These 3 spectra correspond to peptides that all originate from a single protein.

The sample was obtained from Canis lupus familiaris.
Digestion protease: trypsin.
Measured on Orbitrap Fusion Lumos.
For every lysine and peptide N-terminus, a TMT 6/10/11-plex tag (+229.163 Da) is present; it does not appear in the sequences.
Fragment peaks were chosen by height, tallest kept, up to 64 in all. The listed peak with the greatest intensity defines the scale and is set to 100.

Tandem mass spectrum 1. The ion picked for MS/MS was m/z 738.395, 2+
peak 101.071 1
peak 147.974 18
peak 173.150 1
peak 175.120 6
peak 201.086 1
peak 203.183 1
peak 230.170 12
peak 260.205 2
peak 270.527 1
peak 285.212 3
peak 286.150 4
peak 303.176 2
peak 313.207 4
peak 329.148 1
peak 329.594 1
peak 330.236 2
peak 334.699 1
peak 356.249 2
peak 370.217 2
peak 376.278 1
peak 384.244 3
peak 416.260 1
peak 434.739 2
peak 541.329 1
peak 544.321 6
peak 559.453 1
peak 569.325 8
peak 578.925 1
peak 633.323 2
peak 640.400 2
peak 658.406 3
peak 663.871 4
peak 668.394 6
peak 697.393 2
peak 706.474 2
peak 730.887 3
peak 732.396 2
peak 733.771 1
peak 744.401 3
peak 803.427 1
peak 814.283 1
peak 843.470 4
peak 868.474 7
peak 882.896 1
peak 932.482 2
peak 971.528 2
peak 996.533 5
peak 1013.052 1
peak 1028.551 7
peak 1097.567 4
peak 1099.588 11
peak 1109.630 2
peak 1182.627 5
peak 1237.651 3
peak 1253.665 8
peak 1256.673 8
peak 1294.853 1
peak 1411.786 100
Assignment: M(ox)AGQVAEQLQR (confidence 0.99)
Ion assignments:
m/z 101.071: Q immonium
m/z 175.120: y1
m/z 230.170: whole tag
m/z 286.150: y2-NH3
m/z 303.176: y2
m/z 384.244: b2-CH4SO
m/z 416.260: y3
m/z 544.321: y4
m/z 569.325: b4-CH4SO
m/z 633.323: b4
m/z 668.394: b5-CH4SO
m/z 732.396: b5
m/z 744.401: y6
m/z 803.427: b6
m/z 843.470: y7
m/z 868.474: b7-CH4SO
m/z 971.528: y8
m/z 996.533: b8-CH4SO
m/z 1028.551: y9
m/z 1099.588: y10

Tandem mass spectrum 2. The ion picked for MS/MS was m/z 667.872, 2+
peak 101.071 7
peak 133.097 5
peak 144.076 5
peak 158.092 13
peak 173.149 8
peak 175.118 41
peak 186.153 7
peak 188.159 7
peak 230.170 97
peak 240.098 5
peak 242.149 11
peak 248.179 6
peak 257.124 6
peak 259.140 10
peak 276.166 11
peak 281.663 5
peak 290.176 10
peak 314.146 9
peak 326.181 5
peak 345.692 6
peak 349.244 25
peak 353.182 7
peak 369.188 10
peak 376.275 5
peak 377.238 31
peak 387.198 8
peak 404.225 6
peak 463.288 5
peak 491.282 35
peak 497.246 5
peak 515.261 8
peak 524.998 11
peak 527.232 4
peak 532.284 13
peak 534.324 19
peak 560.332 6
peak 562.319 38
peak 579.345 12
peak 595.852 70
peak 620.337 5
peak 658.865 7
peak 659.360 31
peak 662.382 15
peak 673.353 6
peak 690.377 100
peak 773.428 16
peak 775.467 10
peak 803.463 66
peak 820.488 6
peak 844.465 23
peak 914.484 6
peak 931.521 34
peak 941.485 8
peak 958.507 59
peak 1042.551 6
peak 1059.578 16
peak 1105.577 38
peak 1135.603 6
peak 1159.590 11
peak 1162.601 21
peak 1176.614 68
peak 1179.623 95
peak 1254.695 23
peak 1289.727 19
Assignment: FNAQLQQTR (confidence 0.99)
Ion assignments:
m/z 101.071: Q immonium
m/z 158.092: y1-NH3
m/z 175.118: y1
m/z 230.170: whole tag
m/z 242.149: internal QL
m/z 257.124: internal QQ
m/z 259.140: y2-NH3
m/z 276.166: y2
m/z 314.146: internal NAQ
m/z 349.244: a1
m/z 377.238: b1
m/z 387.198: y3-NH3
m/z 404.225: y3
m/z 463.288: a2
m/z 491.282: b2
m/z 515.261: y4-NH3
m/z 532.284: y4
m/z 534.324: a3
m/z 562.319: b3
m/z 658.865: prec-H2O++
m/z 659.360: prec-NH3++
m/z 662.382: a4
m/z 673.353: b4-NH3
m/z 690.377: b4
m/z 773.428: y6
m/z 775.467: a5
m/z 803.463: b5
m/z 844.465: y7
m/z 931.521: b6
m/z 941.485: y8-NH3
m/z 958.507: y8
m/z 1042.551: b7-NH3
m/z 1059.578: b7

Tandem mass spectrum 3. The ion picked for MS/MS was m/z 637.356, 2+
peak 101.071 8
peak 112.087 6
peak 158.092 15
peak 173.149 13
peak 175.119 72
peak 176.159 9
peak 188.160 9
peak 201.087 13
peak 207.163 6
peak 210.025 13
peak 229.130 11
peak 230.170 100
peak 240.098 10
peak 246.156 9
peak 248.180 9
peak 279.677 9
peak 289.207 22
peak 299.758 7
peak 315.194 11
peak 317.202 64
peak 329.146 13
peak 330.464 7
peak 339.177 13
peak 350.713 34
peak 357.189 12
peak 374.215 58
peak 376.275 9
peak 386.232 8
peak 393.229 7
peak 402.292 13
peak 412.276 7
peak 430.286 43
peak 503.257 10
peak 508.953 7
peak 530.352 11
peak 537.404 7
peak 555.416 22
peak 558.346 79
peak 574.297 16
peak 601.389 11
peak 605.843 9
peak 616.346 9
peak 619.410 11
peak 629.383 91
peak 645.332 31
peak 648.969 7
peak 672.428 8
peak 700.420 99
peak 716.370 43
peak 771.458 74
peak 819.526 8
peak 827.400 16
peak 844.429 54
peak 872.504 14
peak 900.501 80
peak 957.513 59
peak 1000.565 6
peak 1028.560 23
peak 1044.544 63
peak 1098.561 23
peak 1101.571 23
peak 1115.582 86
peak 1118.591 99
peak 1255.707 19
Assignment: SLQAAAEQAR (confidence 0.99)
Ion assignments:
m/z 101.071: Q immonium
m/z 112.087: R-NH3 immonium
m/z 158.092: y1-NH3
m/z 175.119: y1
m/z 201.087: internal AE
m/z 229.130: y2-NH3
m/z 230.170: whole tag
m/z 246.156: y2
m/z 289.207: a1
m/z 317.202: b1
m/z 329.146: internal AEQ
m/z 357.189: y3-NH3
m/z 374.215: y3
m/z 402.292: a2
m/z 412.276: b2-H2O
m/z 430.286: b2
m/z 503.257: y4
m/z 530.352: a3
m/z 558.346: b3
m/z 574.297: y5
m/z 601.389: a4
m/z 629.383: b4
m/z 645.332: y6
m/z 672.428: a5
m/z 700.420: b5
m/z 716.370: y7
m/z 771.458: b6
m/z 827.400: y8-NH3
m/z 844.429: y8
m/z 872.504: a7
m/z 900.501: b7
m/z 957.513: y9
m/z 1000.565: a8
m/z 1028.560: b8

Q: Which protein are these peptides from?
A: Laminin subunit beta-3 (LAMB3, A0A8C0SZC7).

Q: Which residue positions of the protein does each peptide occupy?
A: MAGQVAEQLQR (831-841), FNAQLQQTR (842-850), SLQAAAEQAR (961-970).

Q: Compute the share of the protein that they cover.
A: 30 of 1172 residues; coverage 3%.